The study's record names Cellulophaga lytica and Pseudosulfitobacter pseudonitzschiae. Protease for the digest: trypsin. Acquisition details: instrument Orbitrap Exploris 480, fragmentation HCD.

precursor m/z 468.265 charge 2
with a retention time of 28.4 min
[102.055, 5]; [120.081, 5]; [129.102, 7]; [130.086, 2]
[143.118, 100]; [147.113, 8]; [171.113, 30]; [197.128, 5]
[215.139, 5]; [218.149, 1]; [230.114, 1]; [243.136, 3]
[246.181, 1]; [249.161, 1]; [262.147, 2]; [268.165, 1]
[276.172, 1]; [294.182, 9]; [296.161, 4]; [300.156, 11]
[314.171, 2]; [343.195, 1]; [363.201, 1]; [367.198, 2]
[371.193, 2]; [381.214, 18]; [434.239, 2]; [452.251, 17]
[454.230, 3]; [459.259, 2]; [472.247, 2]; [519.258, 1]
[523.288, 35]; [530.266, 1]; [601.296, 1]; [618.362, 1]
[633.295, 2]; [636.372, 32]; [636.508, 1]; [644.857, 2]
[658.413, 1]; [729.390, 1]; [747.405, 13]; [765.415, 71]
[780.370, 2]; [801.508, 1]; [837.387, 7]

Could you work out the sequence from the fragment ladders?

With m/z 468.265 and charge 2+, the precursor has a neutral mass of 934.515 Da.

y-ion ladder, read starting at the C-terminus, from H2O plus a proton (19.018):
y1 147.113: +128.095 = K
y2 294.182: +147.069 = F
y3 381.214: +87.032 = S
y4 452.251: +71.037 = A
y5 523.288: +71.037 = A
y6 636.372: +113.084 = L/I
y7 765.415: +129.043 = E
From the last y ion to the whole peptide (MH+): 170.11 = a gap consistent with A + V, or G + L/I

b ions read from the N-terminal end; the starting point is a proton (1.007):
b2 171.113: +170.106 = a gap consistent with A + V, or G + L/I
b3 300.156: +129.043 = E

Together the steps give (170.106 Da)ELAASFK, with each open stretch written as its mass. Any L could be I.

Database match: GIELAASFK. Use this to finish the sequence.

170.106 Da is GI, whose residues add up to 170.106.
Total: 934.512 Da calculated, 934.515 Da from the precursor.

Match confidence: 0.99
Labelled peaks: a2 143.118; y7 765.415; y5 523.288; y6 636.372; b2 171.113; y3 381.214; y4 452.251; y7-H2O 747.405; b3 300.156; y2 294.182; y1 147.113; y1-H2O 129.102; imm F 120.081; imm E 102.055; internal IE-CO 215.139; internal ELA-H2O 296.161; internal IE 243.136; y1-NH3 130.086; internal ELA 314.171; precursor-H2O++ 459.259; y4-H2O 434.239; y5++ 262.147; internal AAS 230.114; y2-H2O 276.172; y3-H2O 363.201; y6-H2O 618.362
Likely also present: VGFNWDAK (2+), giving y2 218.149; y4 519.258; y5 633.295; y6 780.370; y7 837.387